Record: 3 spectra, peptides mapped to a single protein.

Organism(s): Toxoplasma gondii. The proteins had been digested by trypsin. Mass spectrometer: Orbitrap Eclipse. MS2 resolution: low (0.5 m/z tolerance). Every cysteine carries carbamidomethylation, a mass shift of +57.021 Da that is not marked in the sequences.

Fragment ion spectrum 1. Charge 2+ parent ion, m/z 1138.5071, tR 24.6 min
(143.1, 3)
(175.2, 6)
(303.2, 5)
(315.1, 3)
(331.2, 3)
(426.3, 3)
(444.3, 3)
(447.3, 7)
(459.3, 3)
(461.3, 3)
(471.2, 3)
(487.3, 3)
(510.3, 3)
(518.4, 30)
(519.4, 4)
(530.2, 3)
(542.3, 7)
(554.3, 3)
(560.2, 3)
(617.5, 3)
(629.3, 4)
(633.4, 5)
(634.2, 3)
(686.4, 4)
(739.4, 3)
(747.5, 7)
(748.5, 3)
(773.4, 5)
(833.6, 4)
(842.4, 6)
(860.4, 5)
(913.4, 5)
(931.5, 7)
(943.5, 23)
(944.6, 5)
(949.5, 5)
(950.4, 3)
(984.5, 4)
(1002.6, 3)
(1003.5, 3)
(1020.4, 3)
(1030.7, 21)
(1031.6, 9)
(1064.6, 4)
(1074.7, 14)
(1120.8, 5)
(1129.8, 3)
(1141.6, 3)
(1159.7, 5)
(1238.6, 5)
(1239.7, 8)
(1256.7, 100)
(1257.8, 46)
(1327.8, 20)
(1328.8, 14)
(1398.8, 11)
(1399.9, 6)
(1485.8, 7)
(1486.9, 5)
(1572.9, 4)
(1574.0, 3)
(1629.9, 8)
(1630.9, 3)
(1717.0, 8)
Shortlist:
1) AAGDSGTSGSSAAPESPVNDAGSQR (99%)
Identified fragments:
(143.1, 3) = b2
(175.2, 6) = y1
(303.2, 5) = y2
(315.1, 3) = b4
(331.2, 3) = ?
(426.3, 3) = ?
(444.3, 3) = ?
(447.3, 7) = y4
(459.3, 3) = b6
(461.3, 3) = ?
(471.2, 3) = ?
(487.3, 3) = ?
(510.3, 3) = ?
(518.4, 30) = y5
(519.4, 4) = y5 isotope
(530.2, 3) = ?
(542.3, 7) = b7-H2O
(554.3, 3) = ?
(560.2, 3) = b7
(617.5, 3) = ?
(629.3, 4) = b8-H2O
(633.4, 5) = y6
(634.2, 3) = ?
(686.4, 4) = b9-H2O
(739.4, 3) = ?
(747.5, 7) = y7
(748.5, 3) = y7 isotope
(773.4, 5) = b10-H2O
(833.6, 4) = ?
(842.4, 6) = ?
(860.4, 5) = b11-H2O
(913.4, 5) = ?
(931.5, 7) = b12-H2O
(943.5, 23) = y9
(944.6, 5) = y9 isotope
(949.5, 5) = b12
(950.4, 3) = b12 isotope
(984.5, 4) = ?
(1002.6, 3) = b13-H2O
(1003.5, 3) = ?
(1020.4, 3) = ?
(1030.7, 21) = y10
(1031.6, 9) = y10 isotope
(1064.6, 4) = ?
(1074.7, 14) = ?
(1120.8, 5) = ?
(1129.8, 3) = p-H2O++
(1141.6, 3) = y11-H2O
(1159.7, 5) = y11
(1238.6, 5) = ?
(1239.7, 8) = y12-NH3
(1256.7, 100) = y12
(1257.8, 46) = y12 isotope
(1327.8, 20) = y13
(1328.8, 14) = y13 isotope
(1398.8, 11) = y14
(1399.9, 6) = y14 isotope
(1485.8, 7) = y15
(1486.9, 5) = y15 isotope
(1572.9, 4) = y16
(1574.0, 3) = y16 isotope
(1629.9, 8) = y17
(1630.9, 3) = y17 isotope
(1717.0, 8) = y18

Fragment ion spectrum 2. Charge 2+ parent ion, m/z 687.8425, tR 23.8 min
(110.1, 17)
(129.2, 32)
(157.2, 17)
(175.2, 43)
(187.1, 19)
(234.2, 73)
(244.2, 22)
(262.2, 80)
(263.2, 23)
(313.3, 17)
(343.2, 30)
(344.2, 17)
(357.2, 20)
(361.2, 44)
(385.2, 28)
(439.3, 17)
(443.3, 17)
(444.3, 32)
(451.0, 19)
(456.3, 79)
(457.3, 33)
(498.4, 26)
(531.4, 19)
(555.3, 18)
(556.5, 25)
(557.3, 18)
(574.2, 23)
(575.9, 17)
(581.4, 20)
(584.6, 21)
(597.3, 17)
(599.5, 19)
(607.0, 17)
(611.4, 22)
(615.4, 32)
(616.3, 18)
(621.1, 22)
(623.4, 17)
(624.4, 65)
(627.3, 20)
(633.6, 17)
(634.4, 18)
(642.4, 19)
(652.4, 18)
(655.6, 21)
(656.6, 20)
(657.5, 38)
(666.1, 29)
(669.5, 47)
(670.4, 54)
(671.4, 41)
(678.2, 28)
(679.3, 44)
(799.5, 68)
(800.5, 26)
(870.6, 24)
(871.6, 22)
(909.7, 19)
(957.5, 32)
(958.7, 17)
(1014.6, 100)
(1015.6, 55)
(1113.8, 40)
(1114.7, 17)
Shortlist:
1) NFVGSAGASQPPSR (99%)
Identified fragments:
(110.1, 17) = ?
(129.2, 32) = ?
(157.2, 17) = y1-H2O
(175.2, 43) = y1
(187.1, 19) = ?
(234.2, 73) = a2
(244.2, 22) = b2-H2O or y2-H2O
(262.2, 80) = y2 or b2
(263.2, 23) = ?
(313.3, 17) = ?
(343.2, 30) = b3-H2O
(344.2, 17) = ?
(357.2, 20) = ?
(361.2, 44) = b3
(385.2, 28) = ?
(439.3, 17) = y4-NH3
(443.3, 17) = ?
(444.3, 32) = ?
(451.0, 19) = ?
(456.3, 79) = y4
(457.3, 33) = y4 isotope
(498.4, 26) = ?
(531.4, 19) = ?
(555.3, 18) = ?
(556.5, 25) = ?
(557.3, 18) = ?
(574.2, 23) = ?
(575.9, 17) = ?
(581.4, 20) = ?
(584.6, 21) = ?
(597.3, 17) = ?
(599.5, 19) = ?
(607.0, 17) = ?
(611.4, 22) = ?
(615.4, 32) = b7-H2O
(616.3, 18) = ?
(621.1, 22) = ?
(623.4, 17) = ?
(624.4, 65) = ?
(627.3, 20) = ?
(633.6, 17) = ?
(634.4, 18) = ?
(642.4, 19) = ?
(652.4, 18) = ?
(655.6, 21) = ?
(656.6, 20) = ?
(657.5, 38) = ?
(666.1, 29) = ?
(669.5, 47) = ?
(670.4, 54) = ?
(671.4, 41) = ?
(678.2, 28) = ?
(679.3, 44) = p-H2O++
(799.5, 68) = y8
(800.5, 26) = y8 isotope
(870.6, 24) = y9
(871.6, 22) = ?
(909.7, 19) = ?
(957.5, 32) = y10
(958.7, 17) = y10 isotope
(1014.6, 100) = y11
(1015.6, 55) = y11 isotope
(1113.8, 40) = y12 or b12
(1114.7, 17) = ?

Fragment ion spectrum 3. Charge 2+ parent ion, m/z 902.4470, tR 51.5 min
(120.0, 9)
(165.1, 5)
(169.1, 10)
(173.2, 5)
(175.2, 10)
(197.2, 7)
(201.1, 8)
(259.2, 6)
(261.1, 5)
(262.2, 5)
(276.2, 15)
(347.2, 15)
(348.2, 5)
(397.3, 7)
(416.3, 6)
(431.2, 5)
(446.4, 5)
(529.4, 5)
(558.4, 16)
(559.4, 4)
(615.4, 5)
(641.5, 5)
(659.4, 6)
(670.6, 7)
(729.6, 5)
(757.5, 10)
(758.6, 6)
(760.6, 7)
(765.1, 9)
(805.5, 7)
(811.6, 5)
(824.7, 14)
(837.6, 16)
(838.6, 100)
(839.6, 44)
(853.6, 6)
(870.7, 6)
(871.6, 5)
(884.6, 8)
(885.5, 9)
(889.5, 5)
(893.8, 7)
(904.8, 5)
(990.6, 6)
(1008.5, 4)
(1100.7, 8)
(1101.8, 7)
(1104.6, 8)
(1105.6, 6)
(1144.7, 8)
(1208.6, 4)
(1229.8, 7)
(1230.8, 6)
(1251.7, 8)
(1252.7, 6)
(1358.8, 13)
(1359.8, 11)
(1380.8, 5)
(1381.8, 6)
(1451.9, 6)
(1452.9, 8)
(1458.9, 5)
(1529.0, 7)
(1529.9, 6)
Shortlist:
1) FQAVEETELSHSLASR (99%)
Identified fragments:
(120.0, 9) = ?
(165.1, 5) = ?
(169.1, 10) = ?
(173.2, 5) = ?
(175.2, 10) = y1
(197.2, 7) = ?
(201.1, 8) = ?
(259.2, 6) = b2-NH3
(261.1, 5) = ?
(262.2, 5) = ?
(276.2, 15) = b2
(347.2, 15) = b3
(348.2, 5) = ?
(397.3, 7) = ?
(416.3, 6) = ?
(431.2, 5) = ?
(446.4, 5) = ?
(529.4, 5) = ?
(558.4, 16) = b5-NH3
(559.4, 4) = b5-NH3 isotope
(615.4, 5) = y11++
(641.5, 5) = ?
(659.4, 6) = ?
(670.6, 7) = y6
(729.6, 5) = y13++
(757.5, 10) = y7
(758.6, 6) = y7 isotope
(760.6, 7) = ?
(765.1, 9) = y14++
(805.5, 7) = b7
(811.6, 5) = ?
(824.7, 14) = ?
(837.6, 16) = ?
(838.6, 100) = ?
(839.6, 44) = ?
(853.6, 6) = y8-NH3
(870.7, 6) = y8
(871.6, 5) = ?
(884.6, 8) = ?
(885.5, 9) = ?
(889.5, 5) = ?
(893.8, 7) = ?
(904.8, 5) = ?
(990.6, 6) = ?
(1008.5, 4) = ?
(1100.7, 8) = y10
(1101.8, 7) = y10 isotope
(1104.6, 8) = ?
(1105.6, 6) = ?
(1144.7, 8) = ?
(1208.6, 4) = ?
(1229.8, 7) = y11
(1230.8, 6) = y11 isotope
(1251.7, 8) = ?
(1252.7, 6) = ?
(1358.8, 13) = y12
(1359.8, 11) = y12 isotope
(1380.8, 5) = ?
(1381.8, 6) = ?
(1451.9, 6) = ?
(1452.9, 8) = ?
(1458.9, 5) = ?
(1529.0, 7) = y14
(1529.9, 6) = y14 isotope

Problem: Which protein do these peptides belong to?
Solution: Transmembrane protein (TGME49_288030, S8GHA6).

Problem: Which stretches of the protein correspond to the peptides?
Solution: AAGDSGTSGSSAAPESPVNDAGSQR (16-40), NFVGSAGASQPPSR (189-202), FQAVEETELSHSLASR (203-218).

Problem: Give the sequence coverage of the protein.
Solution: They cover 14% of the protein, 55 of its 404 residues.